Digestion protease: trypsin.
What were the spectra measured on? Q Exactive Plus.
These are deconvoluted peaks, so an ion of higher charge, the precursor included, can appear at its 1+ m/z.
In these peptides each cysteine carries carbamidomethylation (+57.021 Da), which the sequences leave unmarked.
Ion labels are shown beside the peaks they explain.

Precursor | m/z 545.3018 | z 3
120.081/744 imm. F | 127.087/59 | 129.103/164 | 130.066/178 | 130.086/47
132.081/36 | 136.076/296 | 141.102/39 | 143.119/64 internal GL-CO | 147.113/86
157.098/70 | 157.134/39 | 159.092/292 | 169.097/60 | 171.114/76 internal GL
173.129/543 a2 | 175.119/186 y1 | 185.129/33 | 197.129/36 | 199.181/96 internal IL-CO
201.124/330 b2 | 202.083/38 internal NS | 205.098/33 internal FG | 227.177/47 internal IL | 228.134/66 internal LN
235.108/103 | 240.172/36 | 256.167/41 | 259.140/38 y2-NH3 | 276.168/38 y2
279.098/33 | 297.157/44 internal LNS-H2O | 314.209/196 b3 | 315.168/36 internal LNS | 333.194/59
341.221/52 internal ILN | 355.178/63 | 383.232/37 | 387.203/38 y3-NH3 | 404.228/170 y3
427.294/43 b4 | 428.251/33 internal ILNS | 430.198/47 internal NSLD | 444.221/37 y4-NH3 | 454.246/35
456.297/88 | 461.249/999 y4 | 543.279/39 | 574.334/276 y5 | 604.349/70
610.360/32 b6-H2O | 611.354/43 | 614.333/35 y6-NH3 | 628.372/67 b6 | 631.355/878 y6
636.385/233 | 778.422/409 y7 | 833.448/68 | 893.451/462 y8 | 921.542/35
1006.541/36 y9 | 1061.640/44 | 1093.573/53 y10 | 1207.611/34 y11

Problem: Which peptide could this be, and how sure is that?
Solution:
- TVILNSLDFGLGQTR	99%

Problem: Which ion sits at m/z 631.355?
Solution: The ion y6 accounts for m/z 631.355: the last 6 residues (GLGQTR), charge 1+.

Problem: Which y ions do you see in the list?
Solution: y1, y2, y3, y4, y5, y6, y7, y8, y9, y10 and y11.

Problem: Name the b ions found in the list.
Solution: b2, b3, b4 and b6.